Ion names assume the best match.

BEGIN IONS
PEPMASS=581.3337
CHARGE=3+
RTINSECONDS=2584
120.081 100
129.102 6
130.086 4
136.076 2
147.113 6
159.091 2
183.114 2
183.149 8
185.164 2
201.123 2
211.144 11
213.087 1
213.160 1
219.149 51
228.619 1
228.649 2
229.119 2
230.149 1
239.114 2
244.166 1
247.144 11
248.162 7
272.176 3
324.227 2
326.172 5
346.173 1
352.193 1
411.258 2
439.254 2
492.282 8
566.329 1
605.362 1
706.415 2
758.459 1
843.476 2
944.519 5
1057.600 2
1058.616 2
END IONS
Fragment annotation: 120.081 -> imm(F) | 129.102 -> y1-H2O | 130.086 -> y1-NH3 | 147.113 -> y1 | 183.149 -> internal-PL-CO | 185.164 -> internal-VL-CO | 201.123 -> internal-LD-CO | 211.144 -> internal-PL | 213.087 -> internal-DP | 213.160 -> internal-VL | 219.149 -> a2 | 229.119 -> internal-LD | 230.149 -> y2-H2O | 239.114 -> internal-TH | 247.144 -> b2 | 248.162 -> y2 | 324.227 -> internal-PLI | 326.172 -> internal-LDP | 439.254 -> internal-LDPL | 492.282 -> y4 | 605.362 -> y5 | 706.415 -> y6 | 843.476 -> y7 | 944.519 -> y8 | 1057.600 -> y9
Suggested sequence: FVLDPLITHTLPFTK
Match probability: 99%
Other candidates: n/a
Molecular formula: C85H132N18O21; Mass error: -1.2 ppm; Explained intensity: 92%; Backbone bonds with an ion: 9 of 14; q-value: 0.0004; Order not fixed by the main ion series: F1-V2, L3-L6, P12-F13

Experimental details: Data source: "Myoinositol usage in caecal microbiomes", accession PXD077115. This one is from Gallus gallus. Conditions of this sample: material: enrichment culture cell pellet from caecal digesta; treatment: 13C-labelled myo-inositol, 1 mM; dose: 1 mM; time: 8 hour incubation; medium: anaerobic minimal medium, 39 °C. Protein cleavage by trypsin. The fragmentation method was HCD, and the measurements were made on Q Exactive HF.